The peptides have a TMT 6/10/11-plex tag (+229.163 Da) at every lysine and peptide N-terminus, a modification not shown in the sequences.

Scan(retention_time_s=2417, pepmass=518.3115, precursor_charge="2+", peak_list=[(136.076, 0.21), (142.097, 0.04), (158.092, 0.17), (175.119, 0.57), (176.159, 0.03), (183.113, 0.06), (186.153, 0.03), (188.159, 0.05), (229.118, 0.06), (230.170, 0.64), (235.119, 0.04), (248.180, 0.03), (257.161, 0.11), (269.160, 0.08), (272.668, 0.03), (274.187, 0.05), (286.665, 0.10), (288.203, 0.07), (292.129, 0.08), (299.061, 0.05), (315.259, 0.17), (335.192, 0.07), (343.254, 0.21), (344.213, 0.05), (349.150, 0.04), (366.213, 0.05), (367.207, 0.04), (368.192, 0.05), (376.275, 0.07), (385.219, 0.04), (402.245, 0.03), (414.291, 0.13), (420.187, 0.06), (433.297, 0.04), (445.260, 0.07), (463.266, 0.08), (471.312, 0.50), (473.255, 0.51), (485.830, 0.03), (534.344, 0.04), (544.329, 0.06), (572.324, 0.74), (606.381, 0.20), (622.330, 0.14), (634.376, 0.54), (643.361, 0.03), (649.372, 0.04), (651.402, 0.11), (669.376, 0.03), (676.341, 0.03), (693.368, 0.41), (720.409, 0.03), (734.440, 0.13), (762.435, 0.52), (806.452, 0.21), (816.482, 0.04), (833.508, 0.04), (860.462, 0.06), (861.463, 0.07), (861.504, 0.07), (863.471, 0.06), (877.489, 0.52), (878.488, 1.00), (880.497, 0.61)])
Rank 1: LAGYQVR (confidence 99%)
Precursor mass error: +0.8 ppm
Matched intensity: 49%
Cleavages seen: 6 of 6
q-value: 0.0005
Order not fixed by the main ion series: none
Annotation: cleaved tag (230.170); y(1) (175.119); b(4) (634.376); b(5) (762.435); b(3) (471.312); y(6) (693.368); b(1) (343.254); Imm-Y (136.076); a(4) (606.381); y(1)-NH3 (158.092); a(1) (315.259); y(5) (622.330); b(2) (414.291); a(5) (734.440); y(2)-NH3 (257.161); internal-AGY (292.129); b(6) (861.504); internal-AGYQ (420.187); y(2) (274.187); internal-GYQ (349.150); y(3)-NH3 (385.219); a(6) (833.508); y(3) (402.245); y(6)-NH3 (676.341)

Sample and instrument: This one is from Drosophila melanogaster. Sample details: run type: fraction series; strain: w1118; material: thorax (skeletal muscle), male; mixed conditions: age 1 week and 8 weeks; fraction: 1. For digestion, trypsin was used. Instrument: Orbitrap Fusion, HCD.